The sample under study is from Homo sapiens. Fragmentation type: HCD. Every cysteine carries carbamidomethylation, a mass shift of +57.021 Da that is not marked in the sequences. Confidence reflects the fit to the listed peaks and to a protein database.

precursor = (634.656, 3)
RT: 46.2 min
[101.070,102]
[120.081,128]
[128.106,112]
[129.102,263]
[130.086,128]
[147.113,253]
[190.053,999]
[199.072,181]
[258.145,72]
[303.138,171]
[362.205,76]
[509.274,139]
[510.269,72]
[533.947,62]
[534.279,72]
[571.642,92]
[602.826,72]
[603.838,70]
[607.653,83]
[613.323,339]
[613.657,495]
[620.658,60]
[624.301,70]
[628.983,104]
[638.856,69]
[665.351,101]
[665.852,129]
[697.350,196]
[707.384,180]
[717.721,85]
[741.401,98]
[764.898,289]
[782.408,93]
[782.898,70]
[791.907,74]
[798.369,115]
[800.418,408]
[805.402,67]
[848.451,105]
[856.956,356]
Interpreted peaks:
  147.113 y1
  362.205 y3
  509.274 y4
  624.301 y5
  638.856 y11++
  707.384 y12++
  764.898 y13++
  510.269 y13+++
  800.418 y14++
  533.947 y14+++
  856.956 y15++
  571.642 y15+++
  190.053 b1
  303.138 b2
  697.350 b12++
  129.102 y1-H2O
  130.086 y1-NH3
  258.145 y2-NH3
  791.907 y14-NH3++
  848.451 y15-NH3++
  805.402 b14-H2O++
  613.323 p-CH4SO+++
  628.983 p-NH3+++
  101.070 immonium Q
  120.081 immonium F
  534.279 y14+++ isotope
  613.657 p-CH4SO+++ isotope
Peptide candidates:
- (+42.01)-M(+15.99)LADHAARQLLDFSQK | 99%
Mods: acetylation on the N-terminus and oxidation on M1 | Monoisotopic mass: 1900.9465 Da | Bonds covered: 9 of 15 | From protein: Exportin-1 (XPO1, O14980) | Protein positions: 7-22 | Observed mass: 1900.946 Da